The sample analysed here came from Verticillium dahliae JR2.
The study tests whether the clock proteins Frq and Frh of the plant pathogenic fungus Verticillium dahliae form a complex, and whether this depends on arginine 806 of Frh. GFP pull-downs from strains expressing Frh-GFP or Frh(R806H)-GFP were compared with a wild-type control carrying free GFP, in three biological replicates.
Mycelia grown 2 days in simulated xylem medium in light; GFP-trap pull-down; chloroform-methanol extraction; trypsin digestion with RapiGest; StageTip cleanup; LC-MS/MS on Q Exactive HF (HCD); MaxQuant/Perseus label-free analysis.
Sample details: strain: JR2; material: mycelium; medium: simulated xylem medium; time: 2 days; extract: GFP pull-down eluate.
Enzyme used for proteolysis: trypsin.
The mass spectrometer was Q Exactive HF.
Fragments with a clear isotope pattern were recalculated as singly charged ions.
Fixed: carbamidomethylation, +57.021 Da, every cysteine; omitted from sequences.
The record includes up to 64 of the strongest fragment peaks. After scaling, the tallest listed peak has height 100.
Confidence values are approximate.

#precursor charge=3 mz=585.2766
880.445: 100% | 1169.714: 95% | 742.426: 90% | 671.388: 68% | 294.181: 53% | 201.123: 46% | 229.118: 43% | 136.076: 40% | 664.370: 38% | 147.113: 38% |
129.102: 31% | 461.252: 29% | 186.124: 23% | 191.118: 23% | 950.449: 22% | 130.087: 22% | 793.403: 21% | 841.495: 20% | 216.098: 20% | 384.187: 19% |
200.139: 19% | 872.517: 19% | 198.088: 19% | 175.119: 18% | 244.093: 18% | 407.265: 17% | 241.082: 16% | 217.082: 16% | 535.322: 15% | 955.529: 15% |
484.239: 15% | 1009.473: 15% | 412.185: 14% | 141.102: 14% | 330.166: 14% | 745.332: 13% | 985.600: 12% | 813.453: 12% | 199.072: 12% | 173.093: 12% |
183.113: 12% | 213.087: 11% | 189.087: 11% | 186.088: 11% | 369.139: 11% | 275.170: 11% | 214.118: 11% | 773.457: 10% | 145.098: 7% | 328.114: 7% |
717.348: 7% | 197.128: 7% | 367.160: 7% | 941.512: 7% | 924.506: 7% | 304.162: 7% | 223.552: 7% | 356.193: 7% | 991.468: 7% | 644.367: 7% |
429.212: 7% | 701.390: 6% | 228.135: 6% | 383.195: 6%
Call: VETATNEESEEQLFK
How sure: secure
Mods: none
Elemental formula: C74H116N18O31
Monoisotopic mass: 1752.8054 Da
Precursor error: +1.5 ppm
Share of listed intensity explained: 37%
Bond coverage: 10 of 14
Measured neutral mass: 1752.808 Da
Order not shown by the fragments: V1-E2, A4-E7
Matched peaks: 129.10 (y1-H2O), 130.09 (y1-NH3), 147.11 (y1), 201.12 (a2), 229.12 (b2), 294.18 (y2), 330.17 (b3), 383.20 (b4-H2O), 407.27 (y3), 484.24 (b5-H2O), 535.32 (y4), 664.37 (y5), 745.33 (b7), 793.40 (y6), 880.45 (y7), 991.47 (y8-H2O), 1009.47 (y8)